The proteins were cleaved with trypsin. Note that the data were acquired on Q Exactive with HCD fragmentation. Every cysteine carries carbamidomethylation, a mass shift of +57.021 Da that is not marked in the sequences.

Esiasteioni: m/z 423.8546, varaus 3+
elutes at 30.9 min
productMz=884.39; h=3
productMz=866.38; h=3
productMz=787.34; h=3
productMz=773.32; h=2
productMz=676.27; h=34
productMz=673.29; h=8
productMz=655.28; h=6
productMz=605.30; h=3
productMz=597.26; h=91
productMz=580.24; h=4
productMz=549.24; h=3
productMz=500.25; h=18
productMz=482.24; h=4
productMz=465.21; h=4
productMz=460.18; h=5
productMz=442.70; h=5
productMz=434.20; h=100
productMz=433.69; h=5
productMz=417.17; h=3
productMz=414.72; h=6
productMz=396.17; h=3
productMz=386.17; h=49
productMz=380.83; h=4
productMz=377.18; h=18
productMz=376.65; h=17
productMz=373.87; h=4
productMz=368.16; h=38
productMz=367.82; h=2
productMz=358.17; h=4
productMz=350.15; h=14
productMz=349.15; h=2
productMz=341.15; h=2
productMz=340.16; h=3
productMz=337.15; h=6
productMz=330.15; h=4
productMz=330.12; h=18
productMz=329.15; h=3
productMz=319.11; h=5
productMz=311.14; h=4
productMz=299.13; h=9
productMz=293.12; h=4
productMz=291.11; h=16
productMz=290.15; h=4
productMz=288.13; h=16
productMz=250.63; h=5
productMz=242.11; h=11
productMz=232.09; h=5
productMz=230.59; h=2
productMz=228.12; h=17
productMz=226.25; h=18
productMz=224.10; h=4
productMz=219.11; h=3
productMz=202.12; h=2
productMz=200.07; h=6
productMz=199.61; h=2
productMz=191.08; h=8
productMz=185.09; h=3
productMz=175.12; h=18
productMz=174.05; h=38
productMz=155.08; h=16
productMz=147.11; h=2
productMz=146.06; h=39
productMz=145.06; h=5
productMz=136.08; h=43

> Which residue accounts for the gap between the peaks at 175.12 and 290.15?
Gap of 115.03 observed, consistent with residue mass 115.03 for aspartate (D).

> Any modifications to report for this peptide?
Yes, the following: oxidation to kynurenine on W7.

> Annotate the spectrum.
| m/z | ion |
|---|---|
| 175.12 | y1+ |
| 290.15 | y2+ |
| 377.18 | y3+ |
| 434.20 | y4+ |
| 597.26 | y5+ |
| 787.34 | y6+ |
| 884.39 | y7+ |
| 442.70 | y7++ |
| 155.08 | b2+ |
| 242.11 | b3+ |
| 299.13 | b4+ |
| 386.17 | b5+ |
| 673.29 | b7+ |
| 417.17 | y4-NH3+ |
| 580.24 | y5-NH3+ |
| 866.38 | y7-H2O+ |
| 433.69 | y7-H2O++ |
| 549.24 | y10-H2O++ |
| 224.10 | b3-H2O+ |
| 368.16 | b5-H2O+ |
| 465.21 | b6-H2O+ |
| 655.28 | b7-H2O+ |
| 358.17 | a5+ |
| 145.06 | SG internal |
| 185.09 | PS internal |
| 232.09 | SGS internal |
| 288.13 | PW[Trp->Kynurenin] internal |
| 329.15 | PSGS internal |
| 136.08 | Y immonium |

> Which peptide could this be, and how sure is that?
GPSGSPW[Trp->Kynurenin]YGSDR
Est. probability: 0.90
Competing matches: nothing close

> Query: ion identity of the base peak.
m/z 434.20 is due to y4+, that is, the last 4 residues (GSDR), charge 1+.

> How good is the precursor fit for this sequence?
The calculated m/z equals 423.8547; accordingly, the error equals -0.2 ppm.